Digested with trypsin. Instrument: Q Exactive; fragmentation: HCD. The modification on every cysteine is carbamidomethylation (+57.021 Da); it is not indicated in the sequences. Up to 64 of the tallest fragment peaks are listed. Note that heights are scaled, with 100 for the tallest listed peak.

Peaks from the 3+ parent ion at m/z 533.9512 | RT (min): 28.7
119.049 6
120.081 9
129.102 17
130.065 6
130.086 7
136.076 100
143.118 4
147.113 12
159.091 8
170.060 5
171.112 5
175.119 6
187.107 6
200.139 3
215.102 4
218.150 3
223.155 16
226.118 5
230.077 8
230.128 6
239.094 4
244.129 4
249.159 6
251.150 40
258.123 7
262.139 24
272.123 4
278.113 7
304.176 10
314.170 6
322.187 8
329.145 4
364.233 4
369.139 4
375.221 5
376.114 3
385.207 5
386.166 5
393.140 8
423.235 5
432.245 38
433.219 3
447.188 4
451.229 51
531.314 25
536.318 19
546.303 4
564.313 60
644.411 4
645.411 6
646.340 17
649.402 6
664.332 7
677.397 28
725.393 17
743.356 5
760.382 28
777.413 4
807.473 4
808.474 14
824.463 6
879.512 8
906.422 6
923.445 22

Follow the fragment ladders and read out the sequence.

From precursor m/z 533.9512 and charge 3+, the neutral mass comes to 1598.832 Da.

y series from the C-terminal end, starting value H2O + H+ (19.018):
y1 147.113: +128.095 = K
y2 262.139: +115.026 = D
y3 375.221: +113.082 = L/I
y4 432.245: +57.024 = G
y5 531.314: +99.069 = V
y6 646.340: +115.026 = D
y7 760.382: +114.042 = N
y8 923.445: +163.063 = Y
Going from the last y ion to the whole peptide (MH+): 676.39 = an unread stretch

b series (read from the N-terminus; start 1.007, a proton):
b2 251.150: +250.143 = perhaps H + L/I (order unknown)
b3 322.187: +71.037 = A
b4 451.229: +129.042 = E
b5 564.313: +113.084 = L/I
b6 677.397: +113.084 = L/I

Together the steps give (250.143 Da)AELLYNDVGLDK, with each open stretch written as its mass. I and L are not distinguished.

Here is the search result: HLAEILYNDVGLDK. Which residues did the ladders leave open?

HL accounts for the 250.143 gap (calc. 250.143).
Whole peptide: calculated 1598.830 Da, measured 1598.832.

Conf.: 0.99
Marked peaks:
129.102  y1-H2O+
130.086  y1-NH3+
136.076  imm Y
143.118  int(GL-CO)
147.113  y1+
171.112  int(GL)
187.107  int(DV-CO)
215.102  int(DV)
223.155  a2+
226.118  b4++
230.077  int(ND)
244.129  y2-H2O+
251.150  b2+
262.139  y2+
272.123  int(DVG)
278.113  int(YN)
304.176  b3-H2O+
314.170  int(LAE)
322.187  b3+
329.145  int(NDV)
375.221  y3+
385.207  int(DVGL)
386.166  int(NDVG)
393.140  int(YND)
423.235  a4+
432.245  y4+
433.219  b4-H2O+
451.229  b4+
531.314  y5+
536.318  a5+
546.303  b5-H2O+
564.313  b5+
646.340  y6+
649.402  a6+
677.397  b6+
743.356  y7-NH3+
760.382  y7+
906.422  y8-NH3+
923.445  y8+